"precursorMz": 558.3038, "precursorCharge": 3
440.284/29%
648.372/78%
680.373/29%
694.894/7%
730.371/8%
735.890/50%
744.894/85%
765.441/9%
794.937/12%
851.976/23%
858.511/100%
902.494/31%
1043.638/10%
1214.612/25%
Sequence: AIESNDGKPLPLYQK (90%)
Mods: none
Molecular formula: C75H121N19O24
Calculated monoisotopic mass: 1671.8832 Da
Matched intensity: 71%
Ions assigned: 648.372 = y5; 680.373 = y12^2+; 735.890 = y13-H2O^2+; 744.894 = y13^2+; 858.511 = y7; 1043.638 = y9

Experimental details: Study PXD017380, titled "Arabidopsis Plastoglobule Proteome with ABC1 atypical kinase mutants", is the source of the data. Sample: Arabidopsis thaliana. Experimental condition: strain: Col-0; time: 2.5 weeks growth; medium: soil, 16 hour photoperiod. The peptides result from digestion with trypsin. The mass spectrometer was Q Exactive.